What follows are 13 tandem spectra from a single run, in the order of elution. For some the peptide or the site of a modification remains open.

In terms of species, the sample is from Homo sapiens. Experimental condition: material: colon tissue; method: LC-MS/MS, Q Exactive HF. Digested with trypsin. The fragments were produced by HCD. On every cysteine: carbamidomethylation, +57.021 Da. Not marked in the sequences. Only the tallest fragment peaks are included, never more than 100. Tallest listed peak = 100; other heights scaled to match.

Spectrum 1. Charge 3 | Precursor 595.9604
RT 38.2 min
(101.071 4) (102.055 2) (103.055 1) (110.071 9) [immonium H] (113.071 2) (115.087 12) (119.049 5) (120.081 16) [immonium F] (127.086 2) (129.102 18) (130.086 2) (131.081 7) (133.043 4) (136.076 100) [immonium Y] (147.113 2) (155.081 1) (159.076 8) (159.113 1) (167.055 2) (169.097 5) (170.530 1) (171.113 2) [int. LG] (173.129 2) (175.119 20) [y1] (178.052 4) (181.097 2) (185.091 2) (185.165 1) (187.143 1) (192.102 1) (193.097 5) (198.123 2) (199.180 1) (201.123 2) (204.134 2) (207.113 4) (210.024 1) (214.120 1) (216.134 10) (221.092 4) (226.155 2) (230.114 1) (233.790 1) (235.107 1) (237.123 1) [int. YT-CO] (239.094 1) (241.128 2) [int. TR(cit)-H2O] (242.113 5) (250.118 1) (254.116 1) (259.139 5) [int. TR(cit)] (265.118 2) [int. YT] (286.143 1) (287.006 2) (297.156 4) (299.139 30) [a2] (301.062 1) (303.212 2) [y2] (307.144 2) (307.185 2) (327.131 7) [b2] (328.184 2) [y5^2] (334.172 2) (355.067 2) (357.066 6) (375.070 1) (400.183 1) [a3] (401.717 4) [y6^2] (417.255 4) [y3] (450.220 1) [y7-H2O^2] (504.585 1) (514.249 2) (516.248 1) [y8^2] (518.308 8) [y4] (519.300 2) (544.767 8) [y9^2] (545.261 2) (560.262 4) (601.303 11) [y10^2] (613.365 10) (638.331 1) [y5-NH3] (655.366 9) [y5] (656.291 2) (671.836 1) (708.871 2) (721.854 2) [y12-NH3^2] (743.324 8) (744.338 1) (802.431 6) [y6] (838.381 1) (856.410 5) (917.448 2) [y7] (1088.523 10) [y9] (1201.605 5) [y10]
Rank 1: YYTR(cit)LGNDFHTNKR
How sure: medium
Other contenders: YYTRLGNDFHTNKR via the M+1 peak [very low]

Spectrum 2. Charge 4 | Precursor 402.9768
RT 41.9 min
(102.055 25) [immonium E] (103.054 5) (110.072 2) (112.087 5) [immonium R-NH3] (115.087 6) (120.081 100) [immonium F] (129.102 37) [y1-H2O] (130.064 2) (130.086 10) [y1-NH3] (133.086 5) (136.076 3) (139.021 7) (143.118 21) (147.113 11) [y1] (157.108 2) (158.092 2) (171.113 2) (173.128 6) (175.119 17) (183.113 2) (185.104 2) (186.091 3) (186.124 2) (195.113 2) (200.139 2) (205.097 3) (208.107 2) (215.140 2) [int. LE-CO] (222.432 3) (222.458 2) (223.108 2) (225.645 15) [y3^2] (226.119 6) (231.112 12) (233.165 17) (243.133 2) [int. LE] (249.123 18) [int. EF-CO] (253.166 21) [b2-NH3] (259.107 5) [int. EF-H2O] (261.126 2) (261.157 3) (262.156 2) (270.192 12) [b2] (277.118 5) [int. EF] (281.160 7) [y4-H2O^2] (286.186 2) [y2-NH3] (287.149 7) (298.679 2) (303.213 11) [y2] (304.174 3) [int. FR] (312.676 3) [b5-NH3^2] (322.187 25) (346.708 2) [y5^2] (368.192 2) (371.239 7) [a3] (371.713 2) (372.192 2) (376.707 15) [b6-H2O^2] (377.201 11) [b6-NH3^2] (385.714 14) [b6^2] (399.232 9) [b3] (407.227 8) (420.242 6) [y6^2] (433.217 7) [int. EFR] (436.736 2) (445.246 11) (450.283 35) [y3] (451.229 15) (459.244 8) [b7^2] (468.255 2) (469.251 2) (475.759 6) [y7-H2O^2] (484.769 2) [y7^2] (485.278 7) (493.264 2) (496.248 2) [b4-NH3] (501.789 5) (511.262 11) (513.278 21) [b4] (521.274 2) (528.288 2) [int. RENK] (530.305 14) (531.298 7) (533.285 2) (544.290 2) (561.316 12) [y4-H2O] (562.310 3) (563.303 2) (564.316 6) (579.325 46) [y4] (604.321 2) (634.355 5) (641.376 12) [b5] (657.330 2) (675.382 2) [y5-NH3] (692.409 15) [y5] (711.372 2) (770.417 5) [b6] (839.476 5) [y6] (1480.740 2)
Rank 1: LRENKEFLEFRK
How sure: high
Calculated mass: 1607.8784 Da

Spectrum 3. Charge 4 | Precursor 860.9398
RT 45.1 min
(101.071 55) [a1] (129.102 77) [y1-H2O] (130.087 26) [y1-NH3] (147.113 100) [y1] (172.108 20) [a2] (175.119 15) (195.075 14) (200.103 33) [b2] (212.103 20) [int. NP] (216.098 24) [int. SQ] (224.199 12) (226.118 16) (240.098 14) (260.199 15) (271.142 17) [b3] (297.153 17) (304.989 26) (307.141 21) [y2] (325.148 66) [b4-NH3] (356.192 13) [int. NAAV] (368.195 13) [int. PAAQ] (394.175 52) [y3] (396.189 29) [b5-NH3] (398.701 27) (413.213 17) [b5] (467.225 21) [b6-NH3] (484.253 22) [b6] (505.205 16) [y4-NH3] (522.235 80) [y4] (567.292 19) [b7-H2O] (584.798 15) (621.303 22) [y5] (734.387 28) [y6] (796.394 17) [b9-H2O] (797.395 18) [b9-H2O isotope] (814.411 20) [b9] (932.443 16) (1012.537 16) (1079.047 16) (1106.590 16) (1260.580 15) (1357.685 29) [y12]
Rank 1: QAAAAATQTIAASQNAAVSNKNPAAQQQLVQSCK via the M+1 peak
How sure: medium

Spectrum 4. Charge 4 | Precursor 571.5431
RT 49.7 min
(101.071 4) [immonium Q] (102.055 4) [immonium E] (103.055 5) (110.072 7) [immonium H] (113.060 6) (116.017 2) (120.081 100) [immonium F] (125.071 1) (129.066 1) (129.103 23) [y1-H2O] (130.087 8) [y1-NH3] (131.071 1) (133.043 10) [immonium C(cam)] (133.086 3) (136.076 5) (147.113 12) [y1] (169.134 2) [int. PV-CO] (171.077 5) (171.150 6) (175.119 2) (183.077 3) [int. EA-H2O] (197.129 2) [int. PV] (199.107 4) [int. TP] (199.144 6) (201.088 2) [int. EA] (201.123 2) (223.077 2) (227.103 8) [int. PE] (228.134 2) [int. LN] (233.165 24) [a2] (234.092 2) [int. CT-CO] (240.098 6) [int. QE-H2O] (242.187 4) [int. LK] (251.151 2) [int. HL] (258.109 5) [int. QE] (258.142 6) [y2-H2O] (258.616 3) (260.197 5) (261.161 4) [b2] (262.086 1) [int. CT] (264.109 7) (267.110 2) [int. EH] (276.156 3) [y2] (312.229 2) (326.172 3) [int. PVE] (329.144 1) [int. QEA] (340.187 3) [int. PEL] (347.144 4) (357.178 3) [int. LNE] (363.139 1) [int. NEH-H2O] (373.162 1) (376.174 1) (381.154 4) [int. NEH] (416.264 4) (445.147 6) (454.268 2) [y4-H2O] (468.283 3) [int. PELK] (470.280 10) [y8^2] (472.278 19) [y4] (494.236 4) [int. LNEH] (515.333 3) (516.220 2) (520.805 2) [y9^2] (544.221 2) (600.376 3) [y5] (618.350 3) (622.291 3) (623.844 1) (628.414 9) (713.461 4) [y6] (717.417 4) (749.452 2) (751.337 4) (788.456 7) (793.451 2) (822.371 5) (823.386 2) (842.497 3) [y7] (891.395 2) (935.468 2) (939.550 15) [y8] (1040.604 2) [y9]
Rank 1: FLNEHLQEACTPELKPVEK via the M+1 peak
How sure: fairly high
Calculated mass: 2281.1413 Da

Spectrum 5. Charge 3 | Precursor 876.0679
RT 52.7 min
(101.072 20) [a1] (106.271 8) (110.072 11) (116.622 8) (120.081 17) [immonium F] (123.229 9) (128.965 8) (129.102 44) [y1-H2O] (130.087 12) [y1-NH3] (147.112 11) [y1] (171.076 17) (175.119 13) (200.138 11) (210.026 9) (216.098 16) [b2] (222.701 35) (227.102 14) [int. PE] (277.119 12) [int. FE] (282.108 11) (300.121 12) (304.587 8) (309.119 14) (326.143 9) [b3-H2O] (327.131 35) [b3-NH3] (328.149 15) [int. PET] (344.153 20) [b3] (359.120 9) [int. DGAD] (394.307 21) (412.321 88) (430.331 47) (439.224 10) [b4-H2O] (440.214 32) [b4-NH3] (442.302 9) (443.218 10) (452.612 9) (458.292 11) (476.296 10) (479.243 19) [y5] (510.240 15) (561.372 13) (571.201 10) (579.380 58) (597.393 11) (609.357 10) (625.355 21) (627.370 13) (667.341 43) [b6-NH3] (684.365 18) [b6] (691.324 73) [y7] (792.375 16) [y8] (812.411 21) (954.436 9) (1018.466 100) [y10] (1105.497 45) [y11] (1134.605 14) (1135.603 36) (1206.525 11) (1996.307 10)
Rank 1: QSQIQVFEDGADTTSPETPDSSASK via the M+1 peak
How sure: fairly high
Calculated mass: 2624.1726 Da

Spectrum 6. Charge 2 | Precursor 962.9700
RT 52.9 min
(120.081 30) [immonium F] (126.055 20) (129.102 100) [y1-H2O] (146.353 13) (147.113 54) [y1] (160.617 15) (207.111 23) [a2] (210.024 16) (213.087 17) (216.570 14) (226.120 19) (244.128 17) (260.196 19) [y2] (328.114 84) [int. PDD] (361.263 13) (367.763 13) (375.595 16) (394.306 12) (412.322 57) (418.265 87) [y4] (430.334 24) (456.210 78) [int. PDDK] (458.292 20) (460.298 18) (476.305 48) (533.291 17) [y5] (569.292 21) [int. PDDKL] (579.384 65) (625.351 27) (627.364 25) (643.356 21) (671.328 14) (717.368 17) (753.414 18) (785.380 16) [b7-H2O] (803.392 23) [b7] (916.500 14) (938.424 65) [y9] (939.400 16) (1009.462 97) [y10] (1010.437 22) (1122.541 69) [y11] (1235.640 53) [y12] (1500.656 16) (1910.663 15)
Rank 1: FSPDDKLLASCSADGTLK
How sure: fairly high
Calculated mass: 1923.9248 Da

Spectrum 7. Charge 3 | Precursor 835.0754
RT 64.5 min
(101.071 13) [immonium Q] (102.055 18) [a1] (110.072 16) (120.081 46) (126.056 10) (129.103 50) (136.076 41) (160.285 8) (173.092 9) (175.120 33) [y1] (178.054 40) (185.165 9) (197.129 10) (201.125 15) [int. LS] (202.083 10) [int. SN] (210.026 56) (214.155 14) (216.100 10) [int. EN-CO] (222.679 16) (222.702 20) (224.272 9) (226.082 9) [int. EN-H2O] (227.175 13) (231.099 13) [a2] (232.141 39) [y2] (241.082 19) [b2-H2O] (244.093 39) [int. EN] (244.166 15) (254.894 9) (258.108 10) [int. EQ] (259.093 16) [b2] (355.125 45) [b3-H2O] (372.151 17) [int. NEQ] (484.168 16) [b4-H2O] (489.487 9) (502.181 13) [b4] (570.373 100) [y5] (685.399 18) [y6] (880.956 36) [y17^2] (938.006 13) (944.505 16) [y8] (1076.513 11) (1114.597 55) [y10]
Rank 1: EENEQLSNASSSIGLCVDPLKGR
How sure: fairly high
Calculated mass: 2502.2020 Da

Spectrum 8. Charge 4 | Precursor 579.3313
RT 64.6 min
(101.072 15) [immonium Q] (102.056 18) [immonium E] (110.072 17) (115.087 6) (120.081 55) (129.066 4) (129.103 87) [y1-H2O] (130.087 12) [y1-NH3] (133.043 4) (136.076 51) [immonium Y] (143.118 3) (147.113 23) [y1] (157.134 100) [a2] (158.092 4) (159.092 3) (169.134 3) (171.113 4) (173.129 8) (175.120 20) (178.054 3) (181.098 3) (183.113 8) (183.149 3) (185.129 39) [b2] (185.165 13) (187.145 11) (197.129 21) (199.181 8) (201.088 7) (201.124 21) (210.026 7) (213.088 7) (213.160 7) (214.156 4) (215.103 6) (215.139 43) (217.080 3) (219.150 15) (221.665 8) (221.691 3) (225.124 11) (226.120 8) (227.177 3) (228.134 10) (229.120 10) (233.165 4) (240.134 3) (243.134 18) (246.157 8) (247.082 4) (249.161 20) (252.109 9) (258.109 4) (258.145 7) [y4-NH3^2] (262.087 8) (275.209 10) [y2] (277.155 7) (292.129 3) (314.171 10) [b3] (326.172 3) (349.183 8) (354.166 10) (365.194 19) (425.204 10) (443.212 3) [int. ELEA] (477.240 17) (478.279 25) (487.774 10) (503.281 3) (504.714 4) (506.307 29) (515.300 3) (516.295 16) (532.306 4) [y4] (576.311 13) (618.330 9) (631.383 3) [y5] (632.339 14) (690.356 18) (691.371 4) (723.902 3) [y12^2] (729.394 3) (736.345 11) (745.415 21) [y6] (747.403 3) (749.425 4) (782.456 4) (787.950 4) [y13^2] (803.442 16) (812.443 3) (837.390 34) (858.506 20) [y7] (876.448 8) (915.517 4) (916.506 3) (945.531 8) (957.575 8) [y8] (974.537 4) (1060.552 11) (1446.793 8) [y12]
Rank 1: AIELEAIKPTYQVLNVQEKK
How sure: high
Calculated mass: 2313.2944 Da

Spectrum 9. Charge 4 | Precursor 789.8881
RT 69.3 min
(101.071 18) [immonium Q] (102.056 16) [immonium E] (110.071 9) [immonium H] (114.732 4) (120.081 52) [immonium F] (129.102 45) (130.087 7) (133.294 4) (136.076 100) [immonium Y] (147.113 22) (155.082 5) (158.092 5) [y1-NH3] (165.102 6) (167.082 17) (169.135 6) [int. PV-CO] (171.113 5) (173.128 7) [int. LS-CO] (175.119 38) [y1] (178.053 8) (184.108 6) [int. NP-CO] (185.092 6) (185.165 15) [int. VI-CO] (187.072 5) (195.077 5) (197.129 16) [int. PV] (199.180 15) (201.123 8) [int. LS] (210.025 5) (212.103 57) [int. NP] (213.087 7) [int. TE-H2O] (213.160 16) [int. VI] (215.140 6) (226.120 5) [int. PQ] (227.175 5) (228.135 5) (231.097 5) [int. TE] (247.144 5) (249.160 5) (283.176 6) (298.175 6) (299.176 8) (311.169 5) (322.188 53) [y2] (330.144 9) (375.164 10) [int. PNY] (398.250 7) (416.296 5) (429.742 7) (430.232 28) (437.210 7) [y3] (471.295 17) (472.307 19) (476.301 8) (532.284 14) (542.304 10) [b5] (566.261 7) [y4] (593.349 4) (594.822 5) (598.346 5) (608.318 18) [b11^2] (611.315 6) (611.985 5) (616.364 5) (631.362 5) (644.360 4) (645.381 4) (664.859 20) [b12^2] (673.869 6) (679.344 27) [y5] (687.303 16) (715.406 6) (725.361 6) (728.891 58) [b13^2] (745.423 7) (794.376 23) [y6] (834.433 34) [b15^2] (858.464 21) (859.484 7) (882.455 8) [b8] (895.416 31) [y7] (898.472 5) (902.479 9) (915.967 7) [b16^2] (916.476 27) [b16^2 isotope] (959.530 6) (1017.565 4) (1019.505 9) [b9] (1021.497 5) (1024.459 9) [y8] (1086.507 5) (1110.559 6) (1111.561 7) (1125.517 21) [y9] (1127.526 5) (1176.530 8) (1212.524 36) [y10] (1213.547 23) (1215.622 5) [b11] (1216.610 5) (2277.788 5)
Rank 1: LRSANPQDHPVIQPNYLSTETDIEDFR via the M+1 peak
How sure: fairly high
Calculated mass: 3154.5320 Da

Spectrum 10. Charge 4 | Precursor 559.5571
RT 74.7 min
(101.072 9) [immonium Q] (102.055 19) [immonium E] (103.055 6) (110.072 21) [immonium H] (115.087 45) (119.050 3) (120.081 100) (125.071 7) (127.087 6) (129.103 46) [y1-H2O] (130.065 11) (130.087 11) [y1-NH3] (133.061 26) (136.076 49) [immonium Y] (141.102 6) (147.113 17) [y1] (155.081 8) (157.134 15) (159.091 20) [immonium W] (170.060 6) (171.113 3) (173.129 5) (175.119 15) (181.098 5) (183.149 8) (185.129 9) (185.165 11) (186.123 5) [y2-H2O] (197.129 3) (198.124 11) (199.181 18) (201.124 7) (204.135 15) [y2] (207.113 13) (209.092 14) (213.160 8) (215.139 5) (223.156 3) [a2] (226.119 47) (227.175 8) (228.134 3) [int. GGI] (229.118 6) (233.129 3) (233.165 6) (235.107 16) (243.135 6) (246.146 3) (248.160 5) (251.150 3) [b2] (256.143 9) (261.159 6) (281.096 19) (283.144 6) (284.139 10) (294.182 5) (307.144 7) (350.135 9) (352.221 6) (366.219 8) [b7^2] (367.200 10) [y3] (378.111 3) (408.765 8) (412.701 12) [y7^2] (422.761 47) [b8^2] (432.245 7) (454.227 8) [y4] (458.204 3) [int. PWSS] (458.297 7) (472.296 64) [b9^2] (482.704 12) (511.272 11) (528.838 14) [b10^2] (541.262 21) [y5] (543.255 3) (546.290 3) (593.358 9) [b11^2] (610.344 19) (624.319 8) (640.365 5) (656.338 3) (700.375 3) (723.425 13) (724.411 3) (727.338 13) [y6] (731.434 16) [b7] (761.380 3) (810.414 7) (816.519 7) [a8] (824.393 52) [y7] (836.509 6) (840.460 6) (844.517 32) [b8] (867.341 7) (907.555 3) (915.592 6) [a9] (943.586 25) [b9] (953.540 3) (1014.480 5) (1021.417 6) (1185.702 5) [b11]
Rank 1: HLRPGGILVLEPQPWSSYGK via the M+1 peak
How sure: fairly high
Calculated mass: 2233.2008 Da

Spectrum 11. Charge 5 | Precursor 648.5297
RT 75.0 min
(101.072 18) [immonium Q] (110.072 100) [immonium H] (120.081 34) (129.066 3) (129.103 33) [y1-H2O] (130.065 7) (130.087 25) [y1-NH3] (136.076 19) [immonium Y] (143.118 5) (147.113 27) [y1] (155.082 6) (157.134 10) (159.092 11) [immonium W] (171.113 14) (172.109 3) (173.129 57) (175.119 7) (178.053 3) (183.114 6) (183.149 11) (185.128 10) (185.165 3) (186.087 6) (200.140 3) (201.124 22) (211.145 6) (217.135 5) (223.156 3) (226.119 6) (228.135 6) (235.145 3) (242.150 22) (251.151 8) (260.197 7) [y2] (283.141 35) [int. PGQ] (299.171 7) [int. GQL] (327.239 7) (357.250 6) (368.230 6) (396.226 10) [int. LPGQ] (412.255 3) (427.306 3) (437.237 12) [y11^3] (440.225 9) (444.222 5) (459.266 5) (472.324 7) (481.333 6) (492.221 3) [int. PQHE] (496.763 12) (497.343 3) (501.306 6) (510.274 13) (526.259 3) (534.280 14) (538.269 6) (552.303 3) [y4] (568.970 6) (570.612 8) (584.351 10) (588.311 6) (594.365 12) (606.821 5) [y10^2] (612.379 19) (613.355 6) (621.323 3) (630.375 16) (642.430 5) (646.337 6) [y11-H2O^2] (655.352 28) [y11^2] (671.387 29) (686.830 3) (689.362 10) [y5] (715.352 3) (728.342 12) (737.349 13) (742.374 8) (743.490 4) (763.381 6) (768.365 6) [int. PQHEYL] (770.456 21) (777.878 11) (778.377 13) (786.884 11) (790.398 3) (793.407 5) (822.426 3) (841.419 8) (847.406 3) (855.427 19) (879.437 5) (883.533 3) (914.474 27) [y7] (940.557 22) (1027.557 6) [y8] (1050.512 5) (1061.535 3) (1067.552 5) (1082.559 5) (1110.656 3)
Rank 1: (ac)-CIVMVPQWGTHQTVHLPGQLPQHEYLK
How sure: fairly high
Calculated mass: 3237.6216 Da

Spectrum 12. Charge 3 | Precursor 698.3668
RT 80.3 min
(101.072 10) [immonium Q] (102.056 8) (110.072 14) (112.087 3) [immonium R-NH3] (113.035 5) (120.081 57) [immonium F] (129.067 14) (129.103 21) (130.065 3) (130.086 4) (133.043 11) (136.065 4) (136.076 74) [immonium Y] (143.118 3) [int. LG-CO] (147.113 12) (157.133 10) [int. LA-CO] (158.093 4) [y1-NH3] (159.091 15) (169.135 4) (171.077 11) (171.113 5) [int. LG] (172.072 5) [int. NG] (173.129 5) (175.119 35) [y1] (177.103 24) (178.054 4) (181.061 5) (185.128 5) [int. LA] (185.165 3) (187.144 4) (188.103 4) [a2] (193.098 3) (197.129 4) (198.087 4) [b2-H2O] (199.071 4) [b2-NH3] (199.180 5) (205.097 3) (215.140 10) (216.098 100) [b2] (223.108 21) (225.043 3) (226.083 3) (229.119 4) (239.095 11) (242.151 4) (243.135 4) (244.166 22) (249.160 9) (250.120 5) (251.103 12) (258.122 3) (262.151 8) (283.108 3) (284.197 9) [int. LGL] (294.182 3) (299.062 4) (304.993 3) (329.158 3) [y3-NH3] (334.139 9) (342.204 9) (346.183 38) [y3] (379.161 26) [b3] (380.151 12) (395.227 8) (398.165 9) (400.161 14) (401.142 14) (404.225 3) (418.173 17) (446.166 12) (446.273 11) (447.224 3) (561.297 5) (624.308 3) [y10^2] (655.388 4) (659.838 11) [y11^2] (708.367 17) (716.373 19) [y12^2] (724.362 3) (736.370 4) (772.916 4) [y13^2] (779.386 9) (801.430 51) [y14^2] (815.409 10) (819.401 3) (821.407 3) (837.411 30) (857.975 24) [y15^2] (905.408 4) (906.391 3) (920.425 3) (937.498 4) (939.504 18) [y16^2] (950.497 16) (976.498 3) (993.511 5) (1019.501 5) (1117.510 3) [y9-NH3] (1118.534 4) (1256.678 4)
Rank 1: TNYLGLLAINQRFQDNGR
How sure: high
Calculated mass: 2092.0814 Da

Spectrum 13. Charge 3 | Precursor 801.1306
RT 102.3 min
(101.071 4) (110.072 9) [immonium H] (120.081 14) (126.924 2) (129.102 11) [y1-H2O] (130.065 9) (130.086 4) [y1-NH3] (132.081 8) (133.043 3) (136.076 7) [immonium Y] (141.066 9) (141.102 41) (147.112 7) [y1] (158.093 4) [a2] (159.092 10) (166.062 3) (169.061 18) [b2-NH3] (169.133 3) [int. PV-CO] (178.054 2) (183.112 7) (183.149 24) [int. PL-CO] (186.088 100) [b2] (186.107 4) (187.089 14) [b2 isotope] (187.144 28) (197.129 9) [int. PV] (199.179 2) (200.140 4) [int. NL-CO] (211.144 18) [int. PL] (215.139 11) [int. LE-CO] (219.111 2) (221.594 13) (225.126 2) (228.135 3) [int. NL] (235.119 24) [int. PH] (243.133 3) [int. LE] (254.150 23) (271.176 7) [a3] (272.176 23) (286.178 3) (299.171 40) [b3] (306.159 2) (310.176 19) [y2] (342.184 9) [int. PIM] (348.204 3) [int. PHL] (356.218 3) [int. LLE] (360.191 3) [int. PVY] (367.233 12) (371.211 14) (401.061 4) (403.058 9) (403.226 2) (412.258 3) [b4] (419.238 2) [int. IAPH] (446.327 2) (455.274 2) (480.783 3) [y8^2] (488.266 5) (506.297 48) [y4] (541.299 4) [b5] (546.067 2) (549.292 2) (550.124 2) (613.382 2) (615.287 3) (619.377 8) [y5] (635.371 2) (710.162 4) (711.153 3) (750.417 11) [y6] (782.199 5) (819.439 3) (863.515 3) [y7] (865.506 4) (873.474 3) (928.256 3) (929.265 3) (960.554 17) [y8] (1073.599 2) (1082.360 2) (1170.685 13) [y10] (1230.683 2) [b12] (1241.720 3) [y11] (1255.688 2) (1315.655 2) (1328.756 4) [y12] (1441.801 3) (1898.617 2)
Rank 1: ANLLEIAPHLSAPLPIMLPVYK via the M+1 peak
How sure: fairly high
Calculated mass: 2399.3651 Da